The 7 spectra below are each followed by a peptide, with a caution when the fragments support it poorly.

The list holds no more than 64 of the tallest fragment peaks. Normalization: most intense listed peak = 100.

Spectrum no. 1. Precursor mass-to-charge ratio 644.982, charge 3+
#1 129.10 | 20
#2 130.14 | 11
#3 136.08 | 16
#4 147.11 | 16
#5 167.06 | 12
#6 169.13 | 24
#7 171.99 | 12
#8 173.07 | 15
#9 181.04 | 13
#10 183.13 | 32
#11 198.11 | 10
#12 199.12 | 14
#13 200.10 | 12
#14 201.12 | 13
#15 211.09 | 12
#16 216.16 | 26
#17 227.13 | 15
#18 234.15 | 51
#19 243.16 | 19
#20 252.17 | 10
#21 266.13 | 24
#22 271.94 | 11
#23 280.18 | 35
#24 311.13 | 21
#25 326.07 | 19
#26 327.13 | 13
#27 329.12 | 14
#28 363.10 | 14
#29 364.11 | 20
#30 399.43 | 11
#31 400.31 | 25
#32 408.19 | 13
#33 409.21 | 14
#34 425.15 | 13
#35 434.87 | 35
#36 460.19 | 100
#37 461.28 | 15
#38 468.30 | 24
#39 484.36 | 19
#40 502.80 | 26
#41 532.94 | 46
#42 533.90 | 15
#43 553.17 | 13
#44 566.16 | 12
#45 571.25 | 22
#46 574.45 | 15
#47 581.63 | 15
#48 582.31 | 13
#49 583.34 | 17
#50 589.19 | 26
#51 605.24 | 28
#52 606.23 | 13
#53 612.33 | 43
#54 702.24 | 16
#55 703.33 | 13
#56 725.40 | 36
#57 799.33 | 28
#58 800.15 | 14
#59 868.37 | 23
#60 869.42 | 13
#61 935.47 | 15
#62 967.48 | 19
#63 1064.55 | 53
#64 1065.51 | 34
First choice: LSQVNGATPVS[Phospho]PIEPESK (85%); or LSQVNGAT[Phospho]PVSPIEPESK (10%)
Molecular formula: C80H134N21O32P | Calculated mass: 1931.9241 Da | Protein's organism: Mus musculus | Observed mass: 1931.924 Da
What each peak is (best match):
#1 129.10 | 20 "?"
#2 130.14 | 11 "?"
#3 136.08 | 16 "?"
#4 147.11 | 16 "y1"
#5 167.06 | 12 "?"
#6 169.13 | 24 "?"
#7 171.99 | 12 "?"
#8 173.07 | 15 "a2"
#9 181.04 | 13 "?"
#10 183.13 | 32 "b2-H2O"
#11 198.11 | 10 "?"
#12 199.12 | 14 "?"
#13 200.10 | 12 "?"
#14 201.12 | 13 "b2"
#15 211.09 | 12 "?"
#16 216.16 | 26 "?"
#17 227.13 | 15 "?"
#18 234.15 | 51 "y2"
#19 243.16 | 19 "?"
#20 252.17 | 10 "?"
#21 266.13 | 24 "?"
#22 271.94 | 11 "?"
#23 280.18 | 35 "?"
#24 311.13 | 21 "b3-H2O"
#25 326.07 | 19 "?"
#26 327.13 | 13 "?"
#27 329.12 | 14 "b3"
#28 363.10 | 14 "y3"
#29 364.11 | 20 "?"
#30 399.43 | 11 "?"
#31 400.31 | 25 "?"
#32 408.19 | 13 "?"
#33 409.21 | 14 "?"
#34 425.15 | 13 "?"
#35 434.87 | 35 "b9 2+"
#36 460.19 | 100 "y4"
#37 461.28 | 15 "y4 iso1"
#38 468.30 | 24 "?"
#39 484.36 | 19 "b10 2+ or y9-H3PO4 2+"
#40 502.80 | 26 "?"
#41 532.94 | 46 "y10-H3PO4 2+ or y9 2+"
#42 533.90 | 15 "?"
#43 553.17 | 13 "?"
#44 566.16 | 12 "?"
#45 571.25 | 22 "y5-H2O or a6"
#46 574.45 | 15 "?"
#47 581.63 | 15 "y10 2+"
#48 582.31 | 13 "?"
#49 583.34 | 17 "y11-H3PO4 2+"
#50 589.19 | 26 "y5"
#51 605.24 | 28 "?"
#52 606.23 | 13 "?"
#53 612.33 | 43 "prec-H3PO4 3+"
#54 702.24 | 16 "y6"
#55 703.33 | 13 "?"
#56 725.40 | 36 "?"
#57 799.33 | 28 "y7"
#58 800.15 | 14 "y7 iso1"
#59 868.37 | 23 "b9 or y8-H3PO4"
#60 869.42 | 13 "?"
#61 935.47 | 15 "?"
#62 967.48 | 19 "b10"
#63 1064.55 | 53 "y10-H3PO4"
#64 1065.51 | 34 "?"

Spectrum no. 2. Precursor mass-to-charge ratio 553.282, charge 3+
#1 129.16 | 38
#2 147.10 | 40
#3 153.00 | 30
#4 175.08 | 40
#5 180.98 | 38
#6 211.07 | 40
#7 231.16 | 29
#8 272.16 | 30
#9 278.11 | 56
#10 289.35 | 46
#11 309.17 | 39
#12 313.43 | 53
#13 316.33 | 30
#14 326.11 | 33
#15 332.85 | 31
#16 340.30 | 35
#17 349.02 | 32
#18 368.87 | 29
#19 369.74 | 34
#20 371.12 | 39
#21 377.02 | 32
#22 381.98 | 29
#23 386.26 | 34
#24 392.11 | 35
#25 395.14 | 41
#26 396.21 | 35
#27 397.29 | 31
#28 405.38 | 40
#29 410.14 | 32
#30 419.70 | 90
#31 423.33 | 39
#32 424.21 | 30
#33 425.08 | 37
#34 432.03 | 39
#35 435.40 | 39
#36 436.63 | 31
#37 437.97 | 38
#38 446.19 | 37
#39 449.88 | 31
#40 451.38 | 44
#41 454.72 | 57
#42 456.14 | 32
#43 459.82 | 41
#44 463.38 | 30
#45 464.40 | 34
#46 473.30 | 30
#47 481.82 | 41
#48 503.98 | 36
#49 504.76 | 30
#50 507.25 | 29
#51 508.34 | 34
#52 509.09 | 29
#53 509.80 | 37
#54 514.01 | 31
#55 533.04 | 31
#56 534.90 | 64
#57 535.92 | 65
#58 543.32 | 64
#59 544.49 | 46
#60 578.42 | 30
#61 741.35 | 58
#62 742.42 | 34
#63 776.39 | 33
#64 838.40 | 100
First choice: not identified
Observed mass: 1656.824 Da

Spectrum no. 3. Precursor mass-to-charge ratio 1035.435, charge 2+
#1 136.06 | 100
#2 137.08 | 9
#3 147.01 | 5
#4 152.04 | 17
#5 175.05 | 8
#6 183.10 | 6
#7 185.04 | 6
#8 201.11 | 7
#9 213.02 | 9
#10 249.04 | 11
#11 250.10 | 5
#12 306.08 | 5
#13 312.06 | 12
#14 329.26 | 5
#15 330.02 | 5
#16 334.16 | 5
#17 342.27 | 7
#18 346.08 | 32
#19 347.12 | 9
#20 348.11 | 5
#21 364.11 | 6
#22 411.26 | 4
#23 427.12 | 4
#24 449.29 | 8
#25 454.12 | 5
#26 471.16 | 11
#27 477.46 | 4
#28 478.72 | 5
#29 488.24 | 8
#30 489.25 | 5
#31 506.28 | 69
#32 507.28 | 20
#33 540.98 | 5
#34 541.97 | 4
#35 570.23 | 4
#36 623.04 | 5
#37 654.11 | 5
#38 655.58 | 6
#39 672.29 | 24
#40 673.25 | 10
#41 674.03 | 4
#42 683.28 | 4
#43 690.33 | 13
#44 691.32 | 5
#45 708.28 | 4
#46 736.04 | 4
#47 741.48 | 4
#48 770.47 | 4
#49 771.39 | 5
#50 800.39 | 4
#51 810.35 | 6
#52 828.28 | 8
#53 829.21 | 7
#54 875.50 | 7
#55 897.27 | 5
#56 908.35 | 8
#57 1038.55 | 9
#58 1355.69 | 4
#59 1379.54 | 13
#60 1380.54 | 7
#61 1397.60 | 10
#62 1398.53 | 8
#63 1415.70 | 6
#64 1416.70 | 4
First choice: ISYIPDEEVSS[Phospho]PS[Phospho]PPHR (85%); or ISYIPDEEVS[Phospho]SPS[Phospho]PPHR (10%)
Molecular formula: C84H130N22O35P2 | Calculated mass: 2068.8544 Da | Protein's organism: Mus musculus | Observed mass: 2068.855 Da
What each peak is (best match):
#1 136.06 | 100 "Imm-Y"
#2 137.08 | 9 "?"
#3 147.01 | 5 "?"
#4 152.04 | 17 "?"
#5 175.05 | 8 "y1"
#6 183.10 | 6 "b2-H2O"
#7 185.04 | 6 "?"
#8 201.11 | 7 "b2"
#9 213.02 | 9 "?"
#10 249.04 | 11 "?"
#11 250.10 | 5 "?"
#12 306.08 | 5 "?"
#13 312.06 | 12 "y2"
#14 329.26 | 5 "?"
#15 330.02 | 5 "?"
#16 334.16 | 5 "?"
#17 342.27 | 7 "?"
#18 346.08 | 32 "b3-H2O"
#19 347.12 | 9 "?"
#20 348.11 | 5 "?"
#21 364.11 | 6 "b3"
#22 411.26 | 4 "?"
#23 427.12 | 4 "?"
#24 449.29 | 8 "a4"
#25 454.12 | 5 "?"
#26 471.16 | 11 "?"
#27 477.46 | 4 "?"
#28 478.72 | 5 "?"
#29 488.24 | 8 "y4-H2O"
#30 489.25 | 5 "?"
#31 506.28 | 69 "y4"
#32 507.28 | 20 "y4 iso1"
#33 540.98 | 5 "?"
#34 541.97 | 4 "?"
#35 570.23 | 4 "?"
#36 623.04 | 5 "?"
#37 654.11 | 5 "?"
#38 655.58 | 6 "?"
#39 672.29 | 24 "y6-H3PO4"
#40 673.25 | 10 "y5"
#41 674.03 | 4 "?"
#42 683.28 | 4 "?"
#43 690.33 | 13 "?"
#44 691.32 | 5 "?"
#45 708.28 | 4 "?"
#46 736.04 | 4 "?"
#47 741.48 | 4 "?"
#48 770.47 | 4 "?"
#49 771.39 | 5 "?"
#50 800.39 | 4 "b7-H2O"
#51 810.35 | 6 "?"
#52 828.28 | 8 "?"
#53 829.21 | 7 "?"
#54 875.50 | 7 "?"
#55 897.27 | 5 "?"
#56 908.35 | 8 "?"
#57 1038.55 | 9 "?"
#58 1355.69 | 4 "?"
#59 1379.54 | 13 "b12-H2O"
#60 1380.54 | 7 "?"
#61 1397.60 | 10 "b12"
#62 1398.53 | 8 "?"
#63 1415.70 | 6 "?"
#64 1416.70 | 4 "?"

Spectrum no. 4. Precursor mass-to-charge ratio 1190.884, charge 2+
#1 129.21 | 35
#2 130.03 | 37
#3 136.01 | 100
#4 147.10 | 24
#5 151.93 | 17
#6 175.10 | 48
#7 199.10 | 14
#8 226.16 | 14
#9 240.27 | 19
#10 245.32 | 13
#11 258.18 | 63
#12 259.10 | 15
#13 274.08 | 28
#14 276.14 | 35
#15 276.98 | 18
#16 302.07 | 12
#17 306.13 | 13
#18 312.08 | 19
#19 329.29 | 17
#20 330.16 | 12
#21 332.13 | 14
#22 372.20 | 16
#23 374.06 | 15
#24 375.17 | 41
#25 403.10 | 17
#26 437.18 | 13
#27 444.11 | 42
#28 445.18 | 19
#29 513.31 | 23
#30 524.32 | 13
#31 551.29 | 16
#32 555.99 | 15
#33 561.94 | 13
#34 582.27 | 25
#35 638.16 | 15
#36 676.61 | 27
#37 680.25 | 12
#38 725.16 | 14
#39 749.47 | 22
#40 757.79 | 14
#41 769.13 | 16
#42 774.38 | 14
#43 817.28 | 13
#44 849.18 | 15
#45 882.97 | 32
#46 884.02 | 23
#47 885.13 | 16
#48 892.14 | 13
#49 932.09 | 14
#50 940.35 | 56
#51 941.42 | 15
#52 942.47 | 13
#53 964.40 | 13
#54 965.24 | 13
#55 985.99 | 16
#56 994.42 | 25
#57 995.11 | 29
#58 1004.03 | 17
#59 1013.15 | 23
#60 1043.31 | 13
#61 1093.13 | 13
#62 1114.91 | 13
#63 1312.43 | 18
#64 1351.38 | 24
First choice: not identified
Observed mass: 2379.753 Da

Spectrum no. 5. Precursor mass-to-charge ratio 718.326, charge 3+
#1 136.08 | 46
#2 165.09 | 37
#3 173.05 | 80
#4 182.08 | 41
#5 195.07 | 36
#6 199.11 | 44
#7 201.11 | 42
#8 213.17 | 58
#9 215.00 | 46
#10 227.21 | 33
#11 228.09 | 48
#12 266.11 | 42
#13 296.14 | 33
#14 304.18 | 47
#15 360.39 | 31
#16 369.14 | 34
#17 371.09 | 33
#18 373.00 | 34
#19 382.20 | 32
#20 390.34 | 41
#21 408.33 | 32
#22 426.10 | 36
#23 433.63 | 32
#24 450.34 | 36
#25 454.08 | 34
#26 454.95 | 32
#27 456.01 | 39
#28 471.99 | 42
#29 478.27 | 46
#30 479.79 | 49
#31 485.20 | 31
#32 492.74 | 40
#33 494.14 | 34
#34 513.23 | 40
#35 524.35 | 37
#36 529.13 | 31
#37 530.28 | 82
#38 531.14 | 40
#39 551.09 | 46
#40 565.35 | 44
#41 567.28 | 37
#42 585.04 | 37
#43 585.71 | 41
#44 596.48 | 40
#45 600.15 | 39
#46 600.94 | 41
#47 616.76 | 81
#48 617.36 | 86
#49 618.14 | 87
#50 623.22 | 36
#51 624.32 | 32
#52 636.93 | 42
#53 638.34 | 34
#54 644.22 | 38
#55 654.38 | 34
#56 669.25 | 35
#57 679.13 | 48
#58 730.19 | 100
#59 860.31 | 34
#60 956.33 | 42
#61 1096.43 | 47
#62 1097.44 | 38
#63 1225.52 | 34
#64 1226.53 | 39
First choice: ETASTLVQEAS[Phospho]PELSPEER (75%); or ET[Phospho]ASTLVQEASPELSPEER (5%); or ETAS[Phospho]TLVQEASPELSPEER (5%)
Protein's organism: Mus musculus | Observed mass: 2151.956 Da
What each peak is (best match):
#1 136.08 | 46 "?"
#2 165.09 | 37 "?"
#3 173.05 | 80 "?"
#4 182.08 | 41 "?"
#5 195.07 | 36 "?"
#6 199.11 | 44 "?"
#7 201.11 | 42 "?"
#8 213.17 | 58 "?"
#9 215.00 | 46 "?"
#10 227.21 | 33 "?"
#11 228.09 | 48 "?"
#12 266.11 | 42 "?"
#13 296.14 | 33 "?"
#14 304.18 | 47 "y2"
#15 360.39 | 31 "?"
#16 369.14 | 34 "?"
#17 371.09 | 33 "?"
#18 373.00 | 34 "?"
#19 382.20 | 32 "?"
#20 390.34 | 41 "?"
#21 408.33 | 32 "?"
#22 426.10 | 36 "?"
#23 433.63 | 32 "?"
#24 450.34 | 36 "?"
#25 454.08 | 34 "?"
#26 454.95 | 32 "?"
#27 456.01 | 39 "?"
#28 471.99 | 42 "?"
#29 478.27 | 46 "?"
#30 479.79 | 49 "?"
#31 485.20 | 31 "?"
#32 492.74 | 40 "?"
#33 494.14 | 34 "?"
#34 513.23 | 40 "?"
#35 524.35 | 37 "?"
#36 529.13 | 31 "?"
#37 530.28 | 82 "y4"
#38 531.14 | 40 "?"
#39 551.09 | 46 "?"
#40 565.35 | 44 "?"
#41 567.28 | 37 "?"
#42 585.04 | 37 "?"
#43 585.71 | 41 "?"
#44 596.48 | 40 "?"
#45 600.15 | 39 "?"
#46 600.94 | 41 "?"
#47 616.76 | 81 "?"
#48 617.36 | 86 "y5"
#49 618.14 | 87 "?"
#50 623.22 | 36 "?"
#51 624.32 | 32 "?"
#52 636.93 | 42 "?"
#53 638.34 | 34 "?"
#54 644.22 | 38 "?"
#55 654.38 | 34 "?"
#56 669.25 | 35 "?"
#57 679.13 | 48 "?"
#58 730.19 | 100 "y6"
#59 860.31 | 34 "?"
#60 956.33 | 42 "y8"
#61 1096.43 | 47 "?"
#62 1097.44 | 38 "?"
#63 1225.52 | 34 "?"
#64 1226.53 | 39 "?"

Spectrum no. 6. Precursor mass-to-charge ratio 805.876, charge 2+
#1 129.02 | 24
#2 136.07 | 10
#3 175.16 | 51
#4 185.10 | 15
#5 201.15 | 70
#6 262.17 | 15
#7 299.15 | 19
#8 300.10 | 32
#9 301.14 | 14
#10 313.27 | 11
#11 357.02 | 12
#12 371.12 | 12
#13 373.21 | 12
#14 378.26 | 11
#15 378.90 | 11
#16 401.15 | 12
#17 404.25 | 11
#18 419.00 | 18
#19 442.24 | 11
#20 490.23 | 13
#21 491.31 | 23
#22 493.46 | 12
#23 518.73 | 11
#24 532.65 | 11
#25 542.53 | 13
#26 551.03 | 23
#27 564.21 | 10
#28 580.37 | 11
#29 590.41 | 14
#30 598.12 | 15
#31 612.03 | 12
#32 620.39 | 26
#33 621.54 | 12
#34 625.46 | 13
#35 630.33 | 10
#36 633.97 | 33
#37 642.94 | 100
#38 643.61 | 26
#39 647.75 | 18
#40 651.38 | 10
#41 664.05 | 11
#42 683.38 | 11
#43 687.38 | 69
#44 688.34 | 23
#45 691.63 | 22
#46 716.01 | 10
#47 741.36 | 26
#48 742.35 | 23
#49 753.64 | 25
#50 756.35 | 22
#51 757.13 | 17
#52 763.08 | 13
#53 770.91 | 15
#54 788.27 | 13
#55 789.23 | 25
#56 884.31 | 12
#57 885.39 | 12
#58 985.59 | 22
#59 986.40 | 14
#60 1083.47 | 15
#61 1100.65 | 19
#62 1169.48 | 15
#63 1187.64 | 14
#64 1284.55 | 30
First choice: DIPSDTQS[Phospho]PVSTKR (95%)
Molecular formula: C63H108N19O28P | Calculated mass: 1609.7349 Da | Protein's organism: Mus musculus | Observed mass: 1609.737 Da
What each peak is:
#1 129.02 | 24 "?"
#2 136.07 | 10 "?"
#3 175.16 | 51 "y1"
#4 185.10 | 15 "?"
#5 201.15 | 70 "a2"
#6 262.17 | 15 "?"
#7 299.15 | 19 "?"
#8 300.10 | 32 "?"
#9 301.14 | 14 "?"
#10 313.27 | 11 "?"
#11 357.02 | 12 "?"
#12 371.12 | 12 "?"
#13 373.21 | 12 "?"
#14 378.26 | 11 "?"
#15 378.90 | 11 "y7-H3PO4 2+"
#16 401.15 | 12 "?"
#17 404.25 | 11 "y3"
#18 419.00 | 18 "?"
#19 442.24 | 11 "?"
#20 490.23 | 13 "?"
#21 491.31 | 23 "y4"
#22 493.46 | 12 "y9-H3PO4 2+"
#23 518.73 | 11 "?"
#24 532.65 | 11 "?"
#25 542.53 | 13 "y9 2+"
#26 551.03 | 23 "y10-H3PO4 2+"
#27 564.21 | 10 "?"
#28 580.37 | 11 "?"
#29 590.41 | 14 "y5"
#30 598.12 | 15 "?"
#31 612.03 | 12 "?"
#32 620.39 | 26 "?"
#33 621.54 | 12 "?"
#34 625.46 | 13 "?"
#35 630.33 | 10 "?"
#36 633.97 | 33 "?"
#37 642.94 | 100 "y12-H3PO4 2+"
#38 643.61 | 26 "?"
#39 647.75 | 18 "?"
#40 651.38 | 10 "?"
#41 664.05 | 11 "?"
#42 683.38 | 11 "?"
#43 687.38 | 69 "y6"
#44 688.34 | 23 "y6 iso1"
#45 691.63 | 22 "?"
#46 716.01 | 10 "?"
#47 741.36 | 26 "?"
#48 742.35 | 23 "?"
#49 753.64 | 25 "?"
#50 756.35 | 22 "y7-H3PO4"
#51 757.13 | 17 "?"
#52 763.08 | 13 "?"
#53 770.91 | 15 "?"
#54 788.27 | 13 "?"
#55 789.23 | 25 "?"
#56 884.31 | 12 "?"
#57 885.39 | 12 "?"
#58 985.59 | 22 "y9-H3PO4"
#59 986.40 | 14 "y9-H3PO4 iso1"
#60 1083.47 | 15 "y9"
#61 1100.65 | 19 "y10-H3PO4"
#62 1169.48 | 15 "?"
#63 1187.64 | 14 "y11-H3PO4"
#64 1284.55 | 30 "y12-H3PO4"

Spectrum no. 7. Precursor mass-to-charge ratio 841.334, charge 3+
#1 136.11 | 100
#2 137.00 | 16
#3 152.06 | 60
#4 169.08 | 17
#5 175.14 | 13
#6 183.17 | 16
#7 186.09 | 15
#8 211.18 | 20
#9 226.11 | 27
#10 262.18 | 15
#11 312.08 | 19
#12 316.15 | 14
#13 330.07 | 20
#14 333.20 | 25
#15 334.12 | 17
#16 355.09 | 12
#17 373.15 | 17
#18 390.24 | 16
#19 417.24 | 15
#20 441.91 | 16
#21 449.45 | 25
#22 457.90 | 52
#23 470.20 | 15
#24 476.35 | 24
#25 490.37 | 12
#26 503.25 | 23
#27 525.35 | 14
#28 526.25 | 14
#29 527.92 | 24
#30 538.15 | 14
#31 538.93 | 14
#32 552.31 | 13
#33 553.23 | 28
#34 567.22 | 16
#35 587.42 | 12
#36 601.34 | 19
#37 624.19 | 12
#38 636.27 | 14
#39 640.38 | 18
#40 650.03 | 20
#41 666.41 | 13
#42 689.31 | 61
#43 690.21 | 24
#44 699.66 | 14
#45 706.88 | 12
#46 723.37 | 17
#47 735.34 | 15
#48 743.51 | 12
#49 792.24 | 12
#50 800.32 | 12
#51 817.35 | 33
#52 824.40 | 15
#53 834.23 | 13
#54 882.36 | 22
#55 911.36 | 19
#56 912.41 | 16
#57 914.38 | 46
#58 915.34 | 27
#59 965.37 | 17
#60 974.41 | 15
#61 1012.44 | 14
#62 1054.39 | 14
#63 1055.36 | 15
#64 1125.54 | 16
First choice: no peptide assigned
Observed mass: 2520.980 Da

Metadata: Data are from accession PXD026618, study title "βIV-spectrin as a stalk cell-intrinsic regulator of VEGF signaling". The biological material was derived from Mus musculus. MS/MS acquired on Orbitrap Fusion Lumos. Fragment masses are of low resolution, good to about 0.5 m/z.